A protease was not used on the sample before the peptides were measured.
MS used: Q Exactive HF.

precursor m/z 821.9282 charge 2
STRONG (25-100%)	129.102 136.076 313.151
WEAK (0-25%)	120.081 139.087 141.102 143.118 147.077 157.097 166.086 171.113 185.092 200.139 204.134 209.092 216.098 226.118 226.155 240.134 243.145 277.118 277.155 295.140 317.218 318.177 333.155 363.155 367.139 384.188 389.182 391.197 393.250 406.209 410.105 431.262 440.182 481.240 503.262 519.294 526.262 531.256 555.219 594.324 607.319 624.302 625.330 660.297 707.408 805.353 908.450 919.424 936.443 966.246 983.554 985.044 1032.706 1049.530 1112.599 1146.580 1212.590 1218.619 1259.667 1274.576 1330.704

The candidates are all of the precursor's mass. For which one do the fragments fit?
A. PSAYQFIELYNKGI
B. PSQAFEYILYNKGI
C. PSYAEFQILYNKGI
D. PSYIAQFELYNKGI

B
Per candidate, the matched b and y ions number 8 for A, 16 for B, 8 for C and 8 for D.

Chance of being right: 0.99
Fragment annotation:
120.08 → F immonium
136.08 → Y immonium
157.10 → a2
171.11 → y2-18
185.09 → b2
216.10 → internal SQ
243.15 → internal NK
277.12 → internal FE
277.16 → internal YI
295.14 → b3-18
313.15 → b3
317.22 → y3
384.19 → b4
391.20 → internal LYN
406.21 → internal YNK
431.26 → y4
440.18 → internal FEY
503.26 → a5
519.29 → internal LYNK
531.26 → b5
594.32 → y5
660.30 → b6
707.41 → y6
805.35 → b7-18
908.45 → a8
919.42 → b8-17
936.44 → b8
983.55 → y8
1049.53 → b9
1112.60 → y9
1212.59 → b10
1259.67 → y10
1330.70 → y11